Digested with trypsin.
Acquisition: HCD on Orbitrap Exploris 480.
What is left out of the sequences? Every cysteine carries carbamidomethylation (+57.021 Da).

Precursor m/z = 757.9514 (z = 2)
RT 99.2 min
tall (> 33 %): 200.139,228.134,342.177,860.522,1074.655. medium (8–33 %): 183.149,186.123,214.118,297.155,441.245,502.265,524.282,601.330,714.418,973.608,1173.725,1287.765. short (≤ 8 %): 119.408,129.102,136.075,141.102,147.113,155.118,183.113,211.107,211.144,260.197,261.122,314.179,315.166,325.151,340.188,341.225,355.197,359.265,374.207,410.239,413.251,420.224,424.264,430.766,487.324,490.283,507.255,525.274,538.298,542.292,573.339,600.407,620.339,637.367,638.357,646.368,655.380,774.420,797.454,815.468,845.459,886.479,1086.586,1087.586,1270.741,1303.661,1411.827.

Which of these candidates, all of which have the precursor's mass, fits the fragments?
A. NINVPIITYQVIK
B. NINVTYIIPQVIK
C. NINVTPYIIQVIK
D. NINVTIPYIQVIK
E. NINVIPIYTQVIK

NINVTIPYIQVIK, listed as D.

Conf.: 99%
Identified fragments: 147.11 y1 +K | 260.20 y2 +I | 359.27 y3 +V | 487.32 y4 +Q | 600.41 y5 +I | 860.52 y7 +PY | 430.77 y7++ | 973.61 y8 +I | 1074.66 y9 +T | 1173.73 y10 +V | 1287.77 y11 +N | 228.13 b2 +NI | 342.18 b3 +N | 441.25 b4 +V | 542.29 b5 +T | 655.38 b6 +I | 129.10 y1-H2O | 1270.74 y11-NH3 | 211.11 b2-NH3 | 325.15 b3-NH3 | 524.28 b5-H2O | 637.37 b6-H2O | 200.14 a2 | 314.18 a3 | 413.25 a4 | 183.15 int IP-CO | 186.12 int NV-CO | 211.14 int IP | 214.12 int NV | 261.12 int PY | 297.16 int NVT-H2O | 315.17 int NVT | 374.21 int IPY | 502.27 int PYIQ | 601.33 int PYIQV | 714.42 int PYIQVI | 136.08 imm. Y